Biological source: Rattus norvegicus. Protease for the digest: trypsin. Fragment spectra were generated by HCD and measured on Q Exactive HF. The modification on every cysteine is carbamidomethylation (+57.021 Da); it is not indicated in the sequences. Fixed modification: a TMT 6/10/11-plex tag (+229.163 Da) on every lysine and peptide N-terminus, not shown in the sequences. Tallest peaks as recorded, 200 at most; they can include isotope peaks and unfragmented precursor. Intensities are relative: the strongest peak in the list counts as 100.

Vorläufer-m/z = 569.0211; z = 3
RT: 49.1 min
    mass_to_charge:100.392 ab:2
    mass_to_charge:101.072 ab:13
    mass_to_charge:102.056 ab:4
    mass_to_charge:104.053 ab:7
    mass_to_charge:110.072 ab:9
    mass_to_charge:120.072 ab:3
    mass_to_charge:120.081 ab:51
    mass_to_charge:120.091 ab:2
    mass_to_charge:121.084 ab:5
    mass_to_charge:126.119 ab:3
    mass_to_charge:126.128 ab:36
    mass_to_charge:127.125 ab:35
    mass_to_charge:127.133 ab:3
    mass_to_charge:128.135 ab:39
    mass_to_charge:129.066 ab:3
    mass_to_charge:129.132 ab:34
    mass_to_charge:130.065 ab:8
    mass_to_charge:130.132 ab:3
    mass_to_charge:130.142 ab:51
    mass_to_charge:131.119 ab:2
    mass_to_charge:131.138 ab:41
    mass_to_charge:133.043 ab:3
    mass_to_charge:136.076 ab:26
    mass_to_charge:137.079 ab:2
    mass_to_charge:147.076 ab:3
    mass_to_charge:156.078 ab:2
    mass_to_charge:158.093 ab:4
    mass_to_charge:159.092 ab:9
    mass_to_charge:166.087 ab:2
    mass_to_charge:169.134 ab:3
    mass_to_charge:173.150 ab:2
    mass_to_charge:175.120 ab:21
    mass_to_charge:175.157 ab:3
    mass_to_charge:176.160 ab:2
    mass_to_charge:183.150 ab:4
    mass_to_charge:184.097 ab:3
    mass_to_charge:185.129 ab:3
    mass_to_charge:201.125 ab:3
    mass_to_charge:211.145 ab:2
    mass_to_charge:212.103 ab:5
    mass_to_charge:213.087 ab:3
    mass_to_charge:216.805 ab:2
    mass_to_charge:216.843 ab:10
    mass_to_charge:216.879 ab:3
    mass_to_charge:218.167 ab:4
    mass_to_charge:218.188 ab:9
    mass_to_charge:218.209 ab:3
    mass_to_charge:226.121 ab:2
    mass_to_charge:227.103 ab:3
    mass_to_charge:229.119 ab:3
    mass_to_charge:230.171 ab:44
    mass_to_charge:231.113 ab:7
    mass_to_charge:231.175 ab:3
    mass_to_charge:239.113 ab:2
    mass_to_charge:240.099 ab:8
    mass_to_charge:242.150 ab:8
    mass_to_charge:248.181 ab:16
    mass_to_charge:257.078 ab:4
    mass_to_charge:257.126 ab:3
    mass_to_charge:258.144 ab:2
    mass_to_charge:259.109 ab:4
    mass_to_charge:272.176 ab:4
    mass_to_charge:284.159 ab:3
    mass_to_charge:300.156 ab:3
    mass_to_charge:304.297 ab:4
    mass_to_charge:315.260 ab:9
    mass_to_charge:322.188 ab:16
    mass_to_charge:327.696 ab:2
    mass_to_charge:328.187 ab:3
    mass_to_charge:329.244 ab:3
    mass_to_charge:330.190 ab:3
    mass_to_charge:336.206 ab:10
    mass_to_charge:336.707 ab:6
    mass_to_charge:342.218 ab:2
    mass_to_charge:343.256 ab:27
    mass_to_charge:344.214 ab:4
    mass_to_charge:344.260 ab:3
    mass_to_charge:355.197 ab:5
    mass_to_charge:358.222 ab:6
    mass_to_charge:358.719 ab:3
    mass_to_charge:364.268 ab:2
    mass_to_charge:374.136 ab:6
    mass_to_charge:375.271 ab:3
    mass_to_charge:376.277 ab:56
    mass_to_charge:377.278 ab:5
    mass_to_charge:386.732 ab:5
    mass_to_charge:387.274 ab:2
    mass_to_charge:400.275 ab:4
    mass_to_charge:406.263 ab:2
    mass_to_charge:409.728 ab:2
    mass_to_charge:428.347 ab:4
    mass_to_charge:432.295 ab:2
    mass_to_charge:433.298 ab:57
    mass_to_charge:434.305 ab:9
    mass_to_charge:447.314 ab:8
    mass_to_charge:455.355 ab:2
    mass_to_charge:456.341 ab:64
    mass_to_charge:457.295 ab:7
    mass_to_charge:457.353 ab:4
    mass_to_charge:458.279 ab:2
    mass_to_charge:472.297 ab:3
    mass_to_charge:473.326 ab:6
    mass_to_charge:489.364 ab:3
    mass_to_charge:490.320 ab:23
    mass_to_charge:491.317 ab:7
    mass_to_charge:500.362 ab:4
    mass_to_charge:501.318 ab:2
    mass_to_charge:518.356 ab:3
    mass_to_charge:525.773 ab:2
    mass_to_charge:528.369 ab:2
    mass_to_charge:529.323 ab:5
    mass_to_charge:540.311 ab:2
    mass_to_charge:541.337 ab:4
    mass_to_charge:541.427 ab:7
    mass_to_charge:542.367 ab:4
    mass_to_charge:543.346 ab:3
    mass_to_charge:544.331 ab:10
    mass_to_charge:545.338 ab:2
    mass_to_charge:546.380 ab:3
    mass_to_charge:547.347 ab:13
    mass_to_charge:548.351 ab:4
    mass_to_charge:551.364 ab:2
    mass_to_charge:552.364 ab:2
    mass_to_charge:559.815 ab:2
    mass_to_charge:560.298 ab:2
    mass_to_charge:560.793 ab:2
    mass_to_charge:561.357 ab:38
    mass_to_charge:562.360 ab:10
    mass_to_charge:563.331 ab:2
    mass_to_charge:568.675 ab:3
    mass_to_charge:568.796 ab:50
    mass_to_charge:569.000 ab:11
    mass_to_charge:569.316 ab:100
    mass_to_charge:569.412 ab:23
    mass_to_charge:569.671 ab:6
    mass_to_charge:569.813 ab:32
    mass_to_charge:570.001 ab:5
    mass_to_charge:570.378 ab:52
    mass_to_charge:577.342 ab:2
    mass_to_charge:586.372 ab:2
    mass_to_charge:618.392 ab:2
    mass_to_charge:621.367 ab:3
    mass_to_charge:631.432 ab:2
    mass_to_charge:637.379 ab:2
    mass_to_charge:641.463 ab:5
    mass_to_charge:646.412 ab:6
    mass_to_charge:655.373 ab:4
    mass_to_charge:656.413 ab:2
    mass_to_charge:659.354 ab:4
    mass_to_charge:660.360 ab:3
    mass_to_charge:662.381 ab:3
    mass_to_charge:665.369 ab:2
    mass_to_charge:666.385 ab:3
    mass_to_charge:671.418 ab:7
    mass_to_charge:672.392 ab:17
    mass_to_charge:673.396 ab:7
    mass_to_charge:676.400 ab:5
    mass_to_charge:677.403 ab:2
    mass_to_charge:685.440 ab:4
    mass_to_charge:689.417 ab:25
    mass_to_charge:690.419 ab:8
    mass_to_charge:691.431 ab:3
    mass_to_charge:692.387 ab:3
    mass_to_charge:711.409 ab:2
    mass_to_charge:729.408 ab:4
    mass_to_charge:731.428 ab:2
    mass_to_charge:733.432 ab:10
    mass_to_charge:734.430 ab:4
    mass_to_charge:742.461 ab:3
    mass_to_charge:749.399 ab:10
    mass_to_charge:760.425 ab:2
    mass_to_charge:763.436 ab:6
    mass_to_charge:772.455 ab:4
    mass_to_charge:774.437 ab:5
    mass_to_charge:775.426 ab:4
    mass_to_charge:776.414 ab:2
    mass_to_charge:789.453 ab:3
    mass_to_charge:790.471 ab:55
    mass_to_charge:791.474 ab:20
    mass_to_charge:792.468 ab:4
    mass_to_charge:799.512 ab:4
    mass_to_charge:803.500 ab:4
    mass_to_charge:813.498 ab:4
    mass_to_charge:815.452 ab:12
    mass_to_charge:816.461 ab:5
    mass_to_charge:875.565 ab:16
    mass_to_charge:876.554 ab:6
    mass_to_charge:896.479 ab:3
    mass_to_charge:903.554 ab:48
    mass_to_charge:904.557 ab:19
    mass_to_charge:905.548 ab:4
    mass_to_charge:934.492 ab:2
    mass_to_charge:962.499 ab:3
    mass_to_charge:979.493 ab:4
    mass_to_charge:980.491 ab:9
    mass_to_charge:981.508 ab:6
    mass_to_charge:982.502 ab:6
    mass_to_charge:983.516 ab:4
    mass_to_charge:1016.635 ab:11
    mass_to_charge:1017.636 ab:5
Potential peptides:
1. LGFVSGLIQQGK - 99%
Formula: C73[13C]8H135N17[15N]2O20
Error: +4.4 ppm
Matched intensity: 46%
Cleavages seen: 10 of 11
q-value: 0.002
Neutral mass: 1704.041 Da
Order not shown by the fragments: S5-G6
Fragment ions:
- 101.07: imm Q
- 120.08: imm F
- 121.08: imm F M+1
- 126.12: reporter
- 126.13: reporter
- 127.13: reporter
- 127.13: reporter
- 128.14: reporter
- 129.13: reporter
- 130.13: reporter
- 130.14: reporter
- 131.14: reporter
- 230.17: tag ion
- 231.18: tag ion M+1
- 242.15: internal IQ
- 257.13: internal QQ
- 258.14: internal SGL
- 315.26: a1
- 343.26: b1
- 344.26: b1 M+1
- 376.28: y1
- 377.28: y1 M+1
- 400.28: b2
- 433.30: y2
- 434.31: y2 M+1
- 543.35: y3-H2O
- 544.33: y3-NH3
- 545.34: y3-NH3 M+1
- 547.35: b3
- 548.35: b3 M+1
- 561.36: y3
- 562.36: y3 M+1
- 646.41: b4
- 672.39: y4-NH3
- 673.40: y4-NH3 M+1
- 689.42: y4
- 690.42: y4 M+1
- 772.46: b6-H2O
- 790.47: b6
- 791.47: b6 M+1
- 903.55: b7
- 904.56: b7 M+1
- 1016.64: b8
- 1017.64: b8 M+1